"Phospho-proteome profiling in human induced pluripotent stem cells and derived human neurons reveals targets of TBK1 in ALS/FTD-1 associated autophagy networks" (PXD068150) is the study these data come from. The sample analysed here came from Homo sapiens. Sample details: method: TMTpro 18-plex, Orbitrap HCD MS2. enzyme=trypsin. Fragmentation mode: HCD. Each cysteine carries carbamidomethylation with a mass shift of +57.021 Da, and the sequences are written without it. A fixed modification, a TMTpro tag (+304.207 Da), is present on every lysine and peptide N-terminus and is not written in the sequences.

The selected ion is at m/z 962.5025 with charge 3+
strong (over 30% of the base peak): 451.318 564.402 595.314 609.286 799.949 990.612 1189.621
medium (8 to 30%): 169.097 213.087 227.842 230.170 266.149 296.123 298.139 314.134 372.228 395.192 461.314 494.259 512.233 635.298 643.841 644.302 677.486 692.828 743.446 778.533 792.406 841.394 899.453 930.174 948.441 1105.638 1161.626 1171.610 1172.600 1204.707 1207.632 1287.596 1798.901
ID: RVNS[+79.9663]ASSSNPPAEVDPDTILK, good; RVNSASS[+79.9663]SNPPAEVDPDTILK, speculative
The fragments leave the site open.
Modifications: phosphorylation on S4
Elemental formula: C108[13C]14H204N29[15N]4O44P
Precursor error: +1.0 ppm
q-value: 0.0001
Species: Homo sapiens
Observed mass: 2884.486 Da
Stretches of unproven order: V2-N9, P11-E13, P16-D17
Interpreted peaks for the first candidate:
m/z 451.318: y1
m/z 564.402: y2
m/z 677.486: y3
m/z 778.533: y4
m/z 990.612: y6
m/z 1105.638: y7
m/z 1204.707: y8
m/z 799.949: y12^2+
m/z 461.314: b1
m/z 1287.596: b9
m/z 644.302: b9^2+
m/z 692.828: b10^2+
m/z 841.394: b13^2+
m/z 948.441: b15^2+
m/z 743.446: b4-H3PO4
m/z 372.228: b4-H3PO4^2+
m/z 1189.621: b9-H3PO4
m/z 595.314: b9-H3PO4^2+
m/z 635.298: b9-H2O^2+
m/z 643.841: b10-H3PO4^2+
m/z 792.406: b13-H3PO4^2+
m/z 899.453: b15-H3PO4^2+
m/z 169.097: internal PA
m/z 213.087: internal DP
m/z 266.149: internal PPA
m/z 296.123: internal PDT-H2O
m/z 298.139: internal PAE
m/z 314.134: internal PDT
m/z 395.192: internal PPAE
m/z 494.259: internal PPAEV
m/z 512.233: internal PAEVD
m/z 609.286: internal PPAEVD